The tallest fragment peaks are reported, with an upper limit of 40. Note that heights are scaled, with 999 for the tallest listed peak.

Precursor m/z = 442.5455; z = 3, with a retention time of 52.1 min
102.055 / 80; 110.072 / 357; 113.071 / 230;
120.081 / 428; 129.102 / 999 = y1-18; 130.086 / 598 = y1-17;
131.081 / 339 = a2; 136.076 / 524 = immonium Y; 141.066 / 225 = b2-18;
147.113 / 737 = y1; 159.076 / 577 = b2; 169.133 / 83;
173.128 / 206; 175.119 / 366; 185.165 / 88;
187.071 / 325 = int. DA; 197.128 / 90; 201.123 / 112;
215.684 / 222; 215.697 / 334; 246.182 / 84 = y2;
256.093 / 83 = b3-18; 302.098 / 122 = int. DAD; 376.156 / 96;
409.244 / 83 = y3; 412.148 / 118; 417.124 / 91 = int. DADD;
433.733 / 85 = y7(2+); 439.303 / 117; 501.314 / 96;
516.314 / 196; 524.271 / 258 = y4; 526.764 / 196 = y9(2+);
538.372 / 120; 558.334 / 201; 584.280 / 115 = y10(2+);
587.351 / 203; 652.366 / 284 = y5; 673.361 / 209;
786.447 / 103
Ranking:
1. GTDADDVKDYVK | high
Chemical formula: C56H88N14O23
Cleavages seen: 8 of 11
Cleavage: one end was not made by the enzyme

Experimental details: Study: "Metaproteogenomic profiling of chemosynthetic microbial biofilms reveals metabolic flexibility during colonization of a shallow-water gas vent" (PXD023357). Recorded for this sample: organism: microbial mat metagenome (Epsilon- and Gammaproteobacteria); material: filamentous microbial biofilm; setting: shallow-water marine gas vent, about 3 m depth; extract: total protein, Laemmli buffer and urea, in-gel trypsin digest; method: label-free nanoLC-MS/MS, C18, Q Exactive HF, data-dependent acquisition. For digestion, trypsin was used.